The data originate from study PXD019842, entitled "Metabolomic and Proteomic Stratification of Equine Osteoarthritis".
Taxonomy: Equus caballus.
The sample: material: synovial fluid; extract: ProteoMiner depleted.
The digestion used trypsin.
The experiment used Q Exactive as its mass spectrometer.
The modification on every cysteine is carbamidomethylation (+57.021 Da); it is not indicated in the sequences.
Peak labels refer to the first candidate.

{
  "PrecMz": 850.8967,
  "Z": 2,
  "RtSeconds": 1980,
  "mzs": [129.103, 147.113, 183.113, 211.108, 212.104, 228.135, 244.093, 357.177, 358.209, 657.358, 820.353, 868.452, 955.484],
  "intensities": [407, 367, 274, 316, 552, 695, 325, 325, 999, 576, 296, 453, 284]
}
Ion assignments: 147.113 y(1) +K; 358.209 y(3) +PN; 657.358 y(6) +PTT; 868.452 y(8) +PN; 955.484 y(9) +S; 228.135 b(2) +LN; 357.177 b(3) +E; 129.103 y(1)-H2O; 211.108 b(2)-NH3; 212.104 PN internal; 244.093 NE internal
Proposed peptide: LNEEMESPNPTTPNK
Confidence in the match: 0.99
Modifications: none | Elemental formula: C70H113N19O28S | Error: +3.8 ppm | Intensity explained: 90% | Backbone bonds with an ion: 7 of 14 | Species: Equus caballus | Neutral mass: 1699.779 Da | Order not fixed by the main ion series: L1-N2, E4-E6, P8-N9, P10-T12, P13-N14